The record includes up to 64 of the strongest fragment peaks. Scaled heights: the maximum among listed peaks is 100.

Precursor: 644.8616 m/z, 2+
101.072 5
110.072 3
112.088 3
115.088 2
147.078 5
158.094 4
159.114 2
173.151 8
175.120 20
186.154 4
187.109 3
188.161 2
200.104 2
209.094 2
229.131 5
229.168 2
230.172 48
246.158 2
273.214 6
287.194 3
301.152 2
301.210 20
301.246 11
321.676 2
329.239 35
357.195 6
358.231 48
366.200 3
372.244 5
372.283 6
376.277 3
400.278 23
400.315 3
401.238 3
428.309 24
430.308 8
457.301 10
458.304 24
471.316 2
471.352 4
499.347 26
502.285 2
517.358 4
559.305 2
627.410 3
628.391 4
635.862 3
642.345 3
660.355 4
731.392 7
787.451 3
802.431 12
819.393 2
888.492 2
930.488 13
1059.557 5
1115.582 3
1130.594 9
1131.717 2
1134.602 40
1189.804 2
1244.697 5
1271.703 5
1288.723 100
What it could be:
1) [+229.1629]-GNTGTAAQIAR (good, 90%)
Molecular formula: C50[13C]4H94N17[15N]O18
Backbone bonds with an ion: 10 of 10
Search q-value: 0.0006
Protein: ABC transporter substrate-binding protein (H16_A1399, Q0KBT6)
Organism: Cupriavidus necator
Neutral mass: 1287.709 Da
Fragment assignments: {"imm(Q)": 101.072, "imm(R-NH3)": 112.088, "y(1)-NH3": 158.094, "y(1)": 175.120, "y(2)-NH3": 229.131, "whole tag": 230.172, "y(2)": 246.158, "b(1)": 287.194, "b(2)": 401.238, "b(3)": 502.285, "b(4)": 559.305, "precursor-H2O^2": 635.862, "b(5)-H2O": 642.345, "b(5)": 660.355, "b(6)": 731.392, "y(8)": 787.451, "b(7)": 802.431, "y(9)": 888.492, "b(8)": 930.488, "precursor": 1288.723}

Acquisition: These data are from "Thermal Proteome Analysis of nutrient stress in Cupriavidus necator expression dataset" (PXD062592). The analysed material came from Cupriavidus necator H16. Digestion: trypsin. Source instrument: Q Exactive. The software merged each recognised isotope cluster into one peak at charge 1.